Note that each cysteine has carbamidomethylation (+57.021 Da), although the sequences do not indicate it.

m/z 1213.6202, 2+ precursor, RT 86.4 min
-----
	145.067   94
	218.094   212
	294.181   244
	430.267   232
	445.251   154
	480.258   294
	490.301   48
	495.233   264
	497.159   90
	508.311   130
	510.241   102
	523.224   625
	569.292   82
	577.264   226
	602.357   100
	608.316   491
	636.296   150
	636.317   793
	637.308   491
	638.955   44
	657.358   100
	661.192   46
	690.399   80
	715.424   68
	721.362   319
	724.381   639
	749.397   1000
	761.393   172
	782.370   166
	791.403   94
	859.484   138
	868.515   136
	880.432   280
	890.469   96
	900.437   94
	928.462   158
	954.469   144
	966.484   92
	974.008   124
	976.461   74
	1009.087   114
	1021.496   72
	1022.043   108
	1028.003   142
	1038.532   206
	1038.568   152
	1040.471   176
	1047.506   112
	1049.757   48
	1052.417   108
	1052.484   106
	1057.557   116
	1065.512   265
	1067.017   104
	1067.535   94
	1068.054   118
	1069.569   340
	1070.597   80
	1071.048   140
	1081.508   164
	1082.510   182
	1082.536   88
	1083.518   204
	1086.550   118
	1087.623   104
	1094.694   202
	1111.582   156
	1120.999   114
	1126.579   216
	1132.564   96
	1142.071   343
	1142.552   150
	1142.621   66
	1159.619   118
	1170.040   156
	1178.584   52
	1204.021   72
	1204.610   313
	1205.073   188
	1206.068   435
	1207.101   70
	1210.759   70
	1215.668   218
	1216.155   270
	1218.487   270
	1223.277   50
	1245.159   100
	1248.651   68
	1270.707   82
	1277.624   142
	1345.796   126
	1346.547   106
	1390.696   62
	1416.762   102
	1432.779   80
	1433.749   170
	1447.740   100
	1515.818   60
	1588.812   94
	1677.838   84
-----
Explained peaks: 294.18 is y2; 480.26 is y3; 724.38 is y5; 1038.53 is y8; 1432.78 is y12; 1677.84 is y14; 1069.57 is y18 2+; 1126.58 is y19 2+; 523.22 is b5; 636.32 is b6; 749.40 is b7; 880.43 is b8; 1081.51 is b10; 1178.58 is b11; 1588.81 is b15; 974.01 is b18 2+; 1067.02 is b19 2+; 1021.50 is y8-NH3; 976.46 is b9-H2O; 495.23 is a5; 608.32 is a6; 1204.61 is precursor-H2O 2+; 508.31 is PPISL internal; 1082.51 is b10 iso1; 1083.52 is b10 iso2
Candidate sequences:
  SSNPHILMNSPPISLNPFWFK (prob. 99%)
Modified residues: none
Molecular formula: C114H168N28O29S
Calculated monoisotopic mass: 2425.2253 Da
Matched intensity: 41%
Bonds covered: 14 of 20
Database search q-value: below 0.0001
Neutral mass: 2425.226 Da

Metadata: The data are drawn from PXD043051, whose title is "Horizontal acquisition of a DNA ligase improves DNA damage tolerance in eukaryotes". Sample organism: Adineta vaga. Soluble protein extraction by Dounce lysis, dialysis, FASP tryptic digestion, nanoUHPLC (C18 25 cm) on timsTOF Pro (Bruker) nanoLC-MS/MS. Recorded for this sample: material: whole animal soluble protein extract. The peptides result from digestion with trypsin. Instrument of acquisition: timsTOF Pro.